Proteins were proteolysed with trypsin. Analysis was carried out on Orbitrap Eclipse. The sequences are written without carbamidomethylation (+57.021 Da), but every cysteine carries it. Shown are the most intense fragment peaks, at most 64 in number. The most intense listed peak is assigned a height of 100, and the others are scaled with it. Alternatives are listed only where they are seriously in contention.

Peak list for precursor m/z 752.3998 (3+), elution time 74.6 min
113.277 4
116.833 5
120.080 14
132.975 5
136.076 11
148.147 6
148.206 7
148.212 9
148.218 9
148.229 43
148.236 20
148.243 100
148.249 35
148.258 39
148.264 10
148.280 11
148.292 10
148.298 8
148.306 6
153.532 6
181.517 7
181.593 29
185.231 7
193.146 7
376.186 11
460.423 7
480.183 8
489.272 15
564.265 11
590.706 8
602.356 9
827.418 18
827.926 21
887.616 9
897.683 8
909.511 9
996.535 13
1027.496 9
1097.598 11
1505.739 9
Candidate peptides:
* FEVLIPSDGSITSGYTTIINK, fairly confident
Molecular formula: C102H163N23O34
Precursor error: +1.9 ppm
Cleavages seen: 6 of 20
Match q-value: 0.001
Order not shown by the fragments: F1-V3, P6-I11, G14-K21
Annotation:
* 120.08 = Imm-F
* 136.08 = Imm-Y
* 376.19 = b3+
* 489.27 = b4+
* 602.36 = b5+
* 827.42 = y16++
* 827.93 = y16++ 13C
* 909.51 = y8+
* 996.54 = y9+
* 1027.50 = b10-H2O+
* 1097.60 = y10+